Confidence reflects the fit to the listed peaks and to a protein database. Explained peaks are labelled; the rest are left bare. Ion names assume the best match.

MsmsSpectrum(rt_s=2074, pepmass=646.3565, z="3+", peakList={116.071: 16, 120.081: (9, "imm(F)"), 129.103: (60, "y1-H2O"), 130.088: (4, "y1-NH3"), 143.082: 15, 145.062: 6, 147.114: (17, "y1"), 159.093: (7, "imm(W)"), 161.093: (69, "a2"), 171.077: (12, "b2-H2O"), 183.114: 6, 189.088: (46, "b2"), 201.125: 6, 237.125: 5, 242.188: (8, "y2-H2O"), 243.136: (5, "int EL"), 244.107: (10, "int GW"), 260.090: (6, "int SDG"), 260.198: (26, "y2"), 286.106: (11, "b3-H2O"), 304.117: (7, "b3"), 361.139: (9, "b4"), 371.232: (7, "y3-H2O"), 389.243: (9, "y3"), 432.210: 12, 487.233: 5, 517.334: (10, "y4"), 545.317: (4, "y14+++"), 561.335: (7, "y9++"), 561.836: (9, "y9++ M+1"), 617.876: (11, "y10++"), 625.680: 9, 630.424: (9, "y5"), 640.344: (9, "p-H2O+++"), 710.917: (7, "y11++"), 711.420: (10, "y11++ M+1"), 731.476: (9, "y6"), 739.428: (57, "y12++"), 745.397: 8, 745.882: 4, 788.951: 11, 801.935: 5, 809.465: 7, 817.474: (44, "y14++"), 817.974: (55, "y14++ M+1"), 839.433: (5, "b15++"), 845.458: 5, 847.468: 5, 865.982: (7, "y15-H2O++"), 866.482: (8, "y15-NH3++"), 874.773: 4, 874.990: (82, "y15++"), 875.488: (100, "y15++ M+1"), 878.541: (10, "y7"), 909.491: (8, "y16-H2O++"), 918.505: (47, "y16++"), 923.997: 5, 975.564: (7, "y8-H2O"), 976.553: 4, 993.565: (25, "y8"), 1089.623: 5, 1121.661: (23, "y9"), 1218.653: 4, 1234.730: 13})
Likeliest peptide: TSDGVGWLKDFTLKELK
Posterior probability: 0.99
Modifications: none; Cleavages seen: 16 of 16; From protein: Glycerophosphodiester phosphodiesterase domain protein (DEACI_1307, A0A8S0WML7); Neutral mass: 1936.048 Da

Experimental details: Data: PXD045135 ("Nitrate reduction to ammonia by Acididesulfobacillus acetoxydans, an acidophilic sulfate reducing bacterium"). The sample under study is from Acididesulfobacillus acetoxydans. Sample details: strain: DSM 29876; material: cells; medium: anoxic basal medium with glycerol and yeast extract; time: mid-exponential phase; treatment: nitrate as electron acceptor (20 mM nitrate). The protease used was trypsin. Fragment spectra were generated by HCD and measured on Orbitrap Exploris 480.